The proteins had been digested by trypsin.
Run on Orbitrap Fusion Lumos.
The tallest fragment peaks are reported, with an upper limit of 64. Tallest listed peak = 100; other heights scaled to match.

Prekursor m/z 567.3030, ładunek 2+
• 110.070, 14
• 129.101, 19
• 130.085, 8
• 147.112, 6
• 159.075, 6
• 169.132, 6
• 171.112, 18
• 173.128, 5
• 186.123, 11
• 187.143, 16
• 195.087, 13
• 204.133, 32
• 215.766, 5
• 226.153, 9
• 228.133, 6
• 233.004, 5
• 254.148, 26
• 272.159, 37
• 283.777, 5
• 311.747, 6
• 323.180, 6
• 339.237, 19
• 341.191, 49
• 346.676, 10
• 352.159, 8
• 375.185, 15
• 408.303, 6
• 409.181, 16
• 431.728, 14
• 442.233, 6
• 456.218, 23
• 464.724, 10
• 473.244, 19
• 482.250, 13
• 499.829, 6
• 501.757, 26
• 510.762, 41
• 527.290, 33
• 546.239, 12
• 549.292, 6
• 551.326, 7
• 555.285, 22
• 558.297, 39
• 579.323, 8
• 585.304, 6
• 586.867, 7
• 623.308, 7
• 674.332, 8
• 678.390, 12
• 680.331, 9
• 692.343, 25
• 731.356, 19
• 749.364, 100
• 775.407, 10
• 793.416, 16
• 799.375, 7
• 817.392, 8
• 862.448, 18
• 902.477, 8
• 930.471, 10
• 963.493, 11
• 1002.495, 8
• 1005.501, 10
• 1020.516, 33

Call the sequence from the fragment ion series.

At charge 2+, a precursor m/z of 567.3030 gives a neutral mass of 1132.591 Da.

y series, C-terminal residue first, counted from water plus a proton (19.018):
y1 147.112: +128.094 = K
y2 204.133: +57.021 = G
y3 341.191: +137.058 = H
y4 456.218: +115.027 = D
y5 555.285: +99.067 = V
y6 692.343: +137.058 = H
y7 749.364: +57.021 = G
y8 862.448: +113.084 = L/I
y9 963.493: +101.045 = T
y10 1020.516: +57.023 = G
End of the y ladder to MH+: 113.08 = L/I

Reading from the N-terminal end, the b series starts at a proton (1.007):
b2 171.112: +170.105 = maybe A + V, or G + L/I; order not shown
b3 272.159: +101.047 = T
b(n) 579.323: +307.164 = a gap, left open
b(n) 678.390: +99.067 = V
b(n) 793.416: +115.026 = D
b(n) 930.471: +137.055 = H
Gap from the last b ion to MH+ - H2O: 185.12 = maybe G + K; order not shown

It matches IGTIGHVDHGK, which is 1132.599 Da by calculation. Note that the steps do not separate L from I.

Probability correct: 99%
Annotated peaks:
m/z 110.070: immonium H
m/z 129.101: y1-H2O
m/z 130.085: y1-NH3
m/z 147.112: y1
m/z 159.075: internal GT
m/z 171.112: b2
m/z 186.123: y2-H2O
m/z 195.087: internal GH
m/z 204.133: y2
m/z 254.148: b3-H2O
m/z 272.159: b3
m/z 323.180: y3-H2O
m/z 341.191: y3
m/z 346.676: y6++
m/z 352.159: internal HVD
m/z 375.185: y7++
m/z 409.181: internal GHVD
m/z 431.728: y8++
m/z 456.218: y4
m/z 473.244: y9-H2O++
m/z 482.250: y9++
m/z 501.757: y10-H2O++
m/z 510.762: y10++
m/z 551.326: a6
m/z 555.285: y5
m/z 558.297: precursor-H2O++
m/z 579.323: b6
m/z 674.332: y6-H2O
m/z 678.390: b7
m/z 692.343: y6
m/z 731.356: y7-H2O
m/z 749.364: y7
m/z 775.407: b8-H2O
m/z 793.416: b8
m/z 862.448: y8
m/z 902.477: a9
m/z 930.471: b9
m/z 963.493: y9
m/z 1020.516: y10